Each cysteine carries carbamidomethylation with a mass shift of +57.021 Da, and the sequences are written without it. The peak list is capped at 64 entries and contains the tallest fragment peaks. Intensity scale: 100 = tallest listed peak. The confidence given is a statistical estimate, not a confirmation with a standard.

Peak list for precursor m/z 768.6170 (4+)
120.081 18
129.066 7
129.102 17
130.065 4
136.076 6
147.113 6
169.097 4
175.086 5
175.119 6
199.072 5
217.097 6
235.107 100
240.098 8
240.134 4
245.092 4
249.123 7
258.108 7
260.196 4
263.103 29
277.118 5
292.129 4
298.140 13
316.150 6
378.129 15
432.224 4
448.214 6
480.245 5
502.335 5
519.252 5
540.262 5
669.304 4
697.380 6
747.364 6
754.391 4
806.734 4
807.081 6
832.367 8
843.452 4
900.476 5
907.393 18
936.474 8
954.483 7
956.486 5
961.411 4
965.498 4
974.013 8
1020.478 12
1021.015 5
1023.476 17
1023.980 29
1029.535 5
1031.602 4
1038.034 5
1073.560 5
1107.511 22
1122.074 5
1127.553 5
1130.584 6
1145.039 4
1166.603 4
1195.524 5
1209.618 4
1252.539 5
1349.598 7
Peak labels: y1 = 147.113 | y2 = 260.196 | y4 = 502.335 | y13 2+ = 843.452 | y14 2+ = 900.476 | y15 2+ = 974.013 | y16 2+ = 1038.034 | y17 2+ = 1073.560 | y18 2+ = 1130.584 | y20 2+ = 1209.618 | y20 3+ = 806.734 | b2 = 263.103 | b3 = 378.129 | y1-H2O = 129.102 | y15-NH3 2+ = 965.498 | y16-NH3 2+ = 1029.535 | y18-NH3 2+ = 1122.074 | b2-H2O = 245.092 | a2 = 235.107 | internal FE-CO = 249.123 | internal FE = 277.118 | internal FNKE = 519.252 | immonium F = 120.081
Best candidate: DFDFESANAQFNKEEIDREFHNKLK (near certain, 99%)
Modifications: none; Formula: C136H199N37O45; Monoisotopic mass: 3070.4421 Da; Precursor error: -1.0 ppm; Intensity explained: 47%; Bond coverage: 12 of 24; From protein: Protein LSM14 homolog A (LSM14A, Q8ND56); Neutral mass: 3070.439 Da; Order not shown by the fragments: D1-F2, F4-E5, S6-A7, K13-H21, N22-K23

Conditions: The biological source of the sample is Homo sapiens. The sample: clinical group: histologically normal; time: fetal; material: ovary; extract: basic reversed-phase peptide fractionation; method: basic reversed-phase fractionation, LTQ Orbitrap Elite; fraction: 09. Protein digestion was performed with trypsin. Which fragmentation method? HCD.